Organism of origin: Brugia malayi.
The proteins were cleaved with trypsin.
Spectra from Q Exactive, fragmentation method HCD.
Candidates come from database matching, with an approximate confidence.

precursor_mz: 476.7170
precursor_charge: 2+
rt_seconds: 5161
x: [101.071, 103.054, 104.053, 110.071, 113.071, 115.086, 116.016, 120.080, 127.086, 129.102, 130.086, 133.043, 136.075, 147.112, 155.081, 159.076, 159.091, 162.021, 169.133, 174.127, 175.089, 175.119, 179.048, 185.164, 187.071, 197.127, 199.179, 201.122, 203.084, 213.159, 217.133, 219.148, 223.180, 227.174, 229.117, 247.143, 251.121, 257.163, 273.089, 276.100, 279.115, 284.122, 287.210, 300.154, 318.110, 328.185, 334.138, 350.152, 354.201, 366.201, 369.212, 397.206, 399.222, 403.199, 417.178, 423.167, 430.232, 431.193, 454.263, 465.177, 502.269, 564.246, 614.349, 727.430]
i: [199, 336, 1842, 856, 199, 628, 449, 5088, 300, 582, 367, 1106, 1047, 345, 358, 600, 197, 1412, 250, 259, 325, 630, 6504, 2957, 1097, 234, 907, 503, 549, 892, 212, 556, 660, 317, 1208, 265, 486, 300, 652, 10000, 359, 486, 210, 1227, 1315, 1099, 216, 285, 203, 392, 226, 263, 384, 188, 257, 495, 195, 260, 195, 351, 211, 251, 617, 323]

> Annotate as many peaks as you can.
104.053 immonium M; 120.080 immonium F; 133.043 immonium C(cam); 159.076 internal DA-CO; 175.089 internal AM-CO; 179.048 y1; 185.164 a2; 187.071 internal DA; 201.122 internal LD-CO; 203.084 internal AM; 213.159 b2; 229.117 internal LD; 251.121 internal MF-CO; 276.100 y2; 279.115 internal MF; 300.154 internal LDA; 318.110 internal DAM; 328.185 b3; 350.152 internal AMF; 399.222 b4; 423.167 y3; 431.193 internal LDAM; 465.177 internal DAMF

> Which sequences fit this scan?
VLDAMFPC[Carbamidomethyl] [98%]

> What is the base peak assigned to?
At m/z 276.100 the ion is y2, which denotes the last 2 residues (PC), charge 1+.

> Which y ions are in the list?
y1, y2 and y3.

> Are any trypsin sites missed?
No missed sites.